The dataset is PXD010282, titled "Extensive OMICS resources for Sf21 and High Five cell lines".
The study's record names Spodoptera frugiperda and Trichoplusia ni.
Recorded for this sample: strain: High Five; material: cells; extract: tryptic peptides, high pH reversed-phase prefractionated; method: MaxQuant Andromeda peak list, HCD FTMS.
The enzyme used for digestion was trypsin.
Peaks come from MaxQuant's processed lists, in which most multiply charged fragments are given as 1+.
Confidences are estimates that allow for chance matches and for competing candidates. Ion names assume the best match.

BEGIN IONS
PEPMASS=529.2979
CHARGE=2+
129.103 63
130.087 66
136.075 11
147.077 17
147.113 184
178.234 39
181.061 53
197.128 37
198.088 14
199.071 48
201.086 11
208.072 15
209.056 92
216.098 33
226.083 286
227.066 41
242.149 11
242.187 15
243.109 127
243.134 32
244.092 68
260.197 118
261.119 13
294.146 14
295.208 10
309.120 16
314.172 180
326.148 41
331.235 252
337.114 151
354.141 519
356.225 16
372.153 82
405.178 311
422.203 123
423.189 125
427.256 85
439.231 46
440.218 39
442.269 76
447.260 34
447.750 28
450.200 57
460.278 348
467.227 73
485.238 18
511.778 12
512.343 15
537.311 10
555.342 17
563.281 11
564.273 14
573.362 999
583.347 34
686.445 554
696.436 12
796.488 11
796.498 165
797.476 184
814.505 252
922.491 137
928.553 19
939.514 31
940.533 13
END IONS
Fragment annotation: 129.103 y1-H2O, 130.087 y1-NH3, 147.113 y1, 201.086 int. EA, 216.098 a2, 226.083 b2-H2O, 227.066 b2-NH3, 242.149 int. QI, 242.187 y2-H2O, 243.109 int. NQ, 243.134 int. LE, 244.092 b2, 260.197 y2, 314.172 int. LEA, 331.235 y3, 354.141 b3-H2O, 372.153 b3, 427.256 int. ILEA, 442.269 y4-H2O, 460.278 y4, 467.227 b4-H2O, 485.238 b4, 573.362 y5, 686.445 y6, 796.488 y7-H2O, 797.476 y7-NH3, 814.505 y7, 928.553 y8
Suggested sequence: ENQILEALK (secure, 99%)
Modifications: none; Calculated monoisotopic mass: 1056.5815 Da; Precursor error: -0.3 ppm; Matched intensity: 72%; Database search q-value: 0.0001; Order not fixed by the main ion series: none